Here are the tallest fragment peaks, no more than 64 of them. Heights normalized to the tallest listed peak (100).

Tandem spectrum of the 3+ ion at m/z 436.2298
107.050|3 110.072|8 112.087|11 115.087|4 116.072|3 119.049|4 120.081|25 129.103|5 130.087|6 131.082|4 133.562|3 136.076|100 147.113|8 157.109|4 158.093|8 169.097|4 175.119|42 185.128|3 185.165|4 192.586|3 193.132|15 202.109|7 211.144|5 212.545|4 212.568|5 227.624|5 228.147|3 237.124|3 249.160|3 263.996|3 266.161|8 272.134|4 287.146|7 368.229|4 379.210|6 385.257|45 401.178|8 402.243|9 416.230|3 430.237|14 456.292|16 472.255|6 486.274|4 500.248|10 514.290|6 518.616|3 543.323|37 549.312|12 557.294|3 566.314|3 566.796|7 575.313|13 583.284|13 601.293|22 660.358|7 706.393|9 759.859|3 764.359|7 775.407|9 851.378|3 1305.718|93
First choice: ERDVTYSAPLR, 99%
Mass error: -0.1 ppm
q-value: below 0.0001
Protein: DNA-directed RNA polymerase subunit beta (rpoB, P37870)
Protein's organism: Bacillus subtilis
Order taken from the database: E1-D3, P9-L10
Marked peaks:
  175.119 y1
  385.257 y3
  193.132 y3++
  456.292 y4
  543.323 y5
  706.393 y6
  401.178 b3
  500.248 b4
  601.293 b5
  764.359 b6
  851.378 b7
  566.796 b10++
  157.109 y1-H2O
  158.093 y1-NH3
  368.229 y3-NH3
  583.284 b5-H2O
  472.255 a4
  169.097 int AP
  211.144 int PL
  272.134 int RD
  112.087 imm(R-NH3)
  136.076 imm(Y)

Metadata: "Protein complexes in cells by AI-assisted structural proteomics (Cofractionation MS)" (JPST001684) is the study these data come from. This sample is of Bacillus subtilis subsp. subtilis str. 168 origin. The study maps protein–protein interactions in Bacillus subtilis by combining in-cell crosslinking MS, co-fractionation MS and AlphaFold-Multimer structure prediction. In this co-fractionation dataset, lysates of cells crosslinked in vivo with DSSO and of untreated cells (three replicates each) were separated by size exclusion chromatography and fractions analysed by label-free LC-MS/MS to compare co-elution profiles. Experimental condition: strain: 168. The proteins had been digested by trypsin. Mass spectrometer used: Q Exactive.